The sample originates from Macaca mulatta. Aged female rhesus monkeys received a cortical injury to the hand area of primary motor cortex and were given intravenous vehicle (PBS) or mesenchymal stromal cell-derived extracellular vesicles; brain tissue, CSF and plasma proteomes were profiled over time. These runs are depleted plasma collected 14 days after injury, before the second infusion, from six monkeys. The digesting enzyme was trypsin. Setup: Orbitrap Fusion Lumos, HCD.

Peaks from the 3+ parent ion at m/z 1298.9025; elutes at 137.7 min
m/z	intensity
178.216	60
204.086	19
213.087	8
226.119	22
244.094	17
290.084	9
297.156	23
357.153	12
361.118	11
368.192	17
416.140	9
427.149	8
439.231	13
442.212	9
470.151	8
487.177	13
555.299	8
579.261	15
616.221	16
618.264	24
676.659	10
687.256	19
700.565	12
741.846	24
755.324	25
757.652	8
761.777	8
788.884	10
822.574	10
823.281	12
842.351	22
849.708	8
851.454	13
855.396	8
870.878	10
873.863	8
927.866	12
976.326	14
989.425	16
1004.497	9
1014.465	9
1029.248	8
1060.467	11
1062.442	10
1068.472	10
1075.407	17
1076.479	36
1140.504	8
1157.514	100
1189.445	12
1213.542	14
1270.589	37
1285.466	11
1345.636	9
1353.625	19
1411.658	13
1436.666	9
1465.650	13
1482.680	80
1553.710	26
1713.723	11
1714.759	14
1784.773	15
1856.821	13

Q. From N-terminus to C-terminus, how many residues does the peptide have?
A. Length: 37 residues.

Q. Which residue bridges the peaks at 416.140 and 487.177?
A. The residue mass of alanine (A) is 71.037, which matches the gap of 71.037.

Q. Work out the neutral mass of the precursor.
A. 3893.686 Da [(m/z − 1.00728) × 3].

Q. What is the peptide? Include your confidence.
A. GDQDAEAC[Carbamidomethyl]EVNPLAC[Carbamidomethyl]LPQAAAC[Carbamidomethyl]APDLPAFSHGGFSHN
Conf.: firm, 99%

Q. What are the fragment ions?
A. 213.087 int. PD | 226.119 int. PQ | 244.094 int. DQ | 297.156 int. PQA | 357.153 y3 | 361.118 int. EAC[Carbamidomethyl] | 368.192 int. PQAA | 416.140 b4 | 439.231 int. PQAAA | 442.212 int. PLAC[Carbamidomethyl] | 470.151 b5-NH3 | 487.177 b5 | 555.299 int. PLAC[Carbamidomethyl]L | 579.261 y11²⁺ | 616.221 b6 | 618.264 y6 | 687.256 b7 | 741.846 y14²⁺ | 755.324 y7 | 842.351 y8 | 976.326 b9 | 989.425 y9 | 1060.467 y10 | 1075.407 b10 | 1076.479 y21²⁺ | 1140.504 y11-NH3 | 1157.514 y11 | 1189.445 b11 | 1270.589 y12 | 1353.625 y26²⁺ | 1465.650 y14-NH3 | 1482.680 y14 | 1553.710 y15 | 1713.723 y16 | 1784.773 y17

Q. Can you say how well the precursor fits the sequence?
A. The expected m/z is 1298.9017, making the error +0.6 ppm.

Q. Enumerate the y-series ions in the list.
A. y3, y6, y7, y8, y9, y10, y11, y12, y14, y15, y16, y17, y21 and y26.